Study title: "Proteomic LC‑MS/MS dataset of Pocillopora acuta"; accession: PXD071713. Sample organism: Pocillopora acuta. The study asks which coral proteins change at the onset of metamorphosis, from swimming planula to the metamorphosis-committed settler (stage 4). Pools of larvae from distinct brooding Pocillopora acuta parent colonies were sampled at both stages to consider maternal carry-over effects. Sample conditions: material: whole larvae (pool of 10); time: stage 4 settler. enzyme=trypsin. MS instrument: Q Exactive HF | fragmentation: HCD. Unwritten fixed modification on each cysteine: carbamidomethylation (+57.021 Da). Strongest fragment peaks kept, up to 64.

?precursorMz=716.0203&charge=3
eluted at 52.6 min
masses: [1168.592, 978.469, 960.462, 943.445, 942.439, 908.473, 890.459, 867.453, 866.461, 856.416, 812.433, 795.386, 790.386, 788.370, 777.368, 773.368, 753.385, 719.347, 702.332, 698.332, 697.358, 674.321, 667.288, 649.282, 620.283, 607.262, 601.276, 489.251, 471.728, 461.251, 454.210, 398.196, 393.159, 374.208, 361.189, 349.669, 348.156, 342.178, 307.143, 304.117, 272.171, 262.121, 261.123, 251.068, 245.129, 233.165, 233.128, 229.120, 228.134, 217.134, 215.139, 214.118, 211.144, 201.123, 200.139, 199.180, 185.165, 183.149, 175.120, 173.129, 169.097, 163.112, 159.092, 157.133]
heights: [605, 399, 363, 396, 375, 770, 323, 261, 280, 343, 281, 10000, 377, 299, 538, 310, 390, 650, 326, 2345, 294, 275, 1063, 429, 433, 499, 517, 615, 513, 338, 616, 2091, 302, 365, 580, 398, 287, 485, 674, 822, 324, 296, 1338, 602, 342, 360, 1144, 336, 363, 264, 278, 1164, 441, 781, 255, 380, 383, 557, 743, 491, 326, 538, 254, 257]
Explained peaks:
- int(AP), 169.097
- int(IP-CO), 183.149
- int(NL-CO), 200.139
- int(IP), 211.144
- b2, 214.118
- int(PF-CO), 217.134
- int(NL), 228.134
- int(PY-CO), 233.128
- int(PF), 245.129
- int(PY), 261.123
- y2, 307.143
- int(PPF), 342.178
- y5^2, 349.669
- b3, 361.189
- int(PYI), 374.208
- y6^2, 398.196
- y3, 454.210
- int(PPFF), 489.251
- y4, 601.276
- int(PPFFC), 649.282
- y12-H2O^2, 697.358
- y5, 698.332
- b7-H2O, 788.370
- y6, 795.386
- y7, 908.473
- b9-H2O, 960.462
- b9, 978.469
- y9, 1168.592
Rank 1: VNFM(ox)NLATAPYIPPFFCK
Confidence: 99%
Other possibilities: n/a
PTMs: oxidation on M4
Theoretical neutral mass: 2145.0427 Da
Mass error: -1.7 ppm
Share of listed intensity explained: 65%
Bond coverage: 9 of 17
From protein: HYR domain-containing protein (PMEA_00012090, A0AAU9WT78)
Position in protein: 419-436
Measured neutral mass: 2145.039 Da
Order taken from the database: V1-N2, M4-A9, P10-Y11, C17-K18